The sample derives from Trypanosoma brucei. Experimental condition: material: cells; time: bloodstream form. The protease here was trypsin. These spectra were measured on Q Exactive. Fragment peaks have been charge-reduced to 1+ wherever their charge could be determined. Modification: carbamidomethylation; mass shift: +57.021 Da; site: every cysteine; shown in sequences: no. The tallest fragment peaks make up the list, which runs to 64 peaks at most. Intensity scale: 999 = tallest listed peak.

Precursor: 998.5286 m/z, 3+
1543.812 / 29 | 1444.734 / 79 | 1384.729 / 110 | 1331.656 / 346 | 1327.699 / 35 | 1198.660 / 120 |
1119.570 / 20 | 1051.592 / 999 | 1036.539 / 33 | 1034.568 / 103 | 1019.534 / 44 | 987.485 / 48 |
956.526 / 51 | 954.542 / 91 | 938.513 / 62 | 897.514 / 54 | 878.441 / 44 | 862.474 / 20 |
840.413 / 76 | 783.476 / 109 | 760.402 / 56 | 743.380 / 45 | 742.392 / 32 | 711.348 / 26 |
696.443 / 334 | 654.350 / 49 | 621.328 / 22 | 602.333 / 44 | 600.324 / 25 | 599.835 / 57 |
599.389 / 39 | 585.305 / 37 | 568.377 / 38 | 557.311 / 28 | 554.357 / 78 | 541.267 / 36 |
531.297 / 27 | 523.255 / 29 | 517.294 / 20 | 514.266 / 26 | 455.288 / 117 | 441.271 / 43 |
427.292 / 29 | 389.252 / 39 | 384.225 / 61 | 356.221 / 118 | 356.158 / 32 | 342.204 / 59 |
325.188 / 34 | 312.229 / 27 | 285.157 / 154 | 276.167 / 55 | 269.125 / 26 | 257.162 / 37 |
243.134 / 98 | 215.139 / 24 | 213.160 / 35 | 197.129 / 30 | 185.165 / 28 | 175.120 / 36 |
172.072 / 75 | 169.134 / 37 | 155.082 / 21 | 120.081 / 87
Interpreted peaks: 120.081 (F immonium); 155.082 (internal PG); 169.134 (internal PV-CO); 172.072 (b2); 175.120 (y1); 185.165 (internal IV-CO); 197.129 (internal PV); 213.160 (internal IV); 215.139 (internal LT); 243.134 (internal EL); 257.162 (a3); 269.125 (internal PGN); 276.167 (y2); 285.157 (b3); 325.188 (internal PVGA); 356.158 (internal PGNS); 384.225 (b4); 389.252 (y3); 514.266 (b5-NH3); 517.294 (y10-H2O++); 531.297 (b5); 541.267 (internal PVGASE); 585.305 (b6-NH3); 599.389 (y5); 599.835 (y11++); 602.333 (b6); 696.443 (y6); 742.392 (b8-H2O); 743.380 (b8-NH3); 760.402 (b8); 783.476 (y7); 897.514 (y8); 938.513 (b10-H2O); 954.542 (y9); 956.526 (b10); 1019.534 (y20++); 1034.568 (y10-NH3); 1051.592 (y10); 1198.660 (y11); 1327.699 (y12); 1384.729 (y13)
Potential peptides: {"GNIVFAGTPVPVGASELGEFPGNSPPLLTR": "99%"}
Molecular formula: C136H213N35O41 | Monoisotopic mass: 2992.5658 Da | Intensity explained: 71% | From protein: Uncharacterized protein (Tb11.01.1020, Q384A3) | Neutral mass: 2992.564 Da | Order not fixed by the main ion series: G1-N2, G7-T8, P9-V10, P11-L17, P26-L27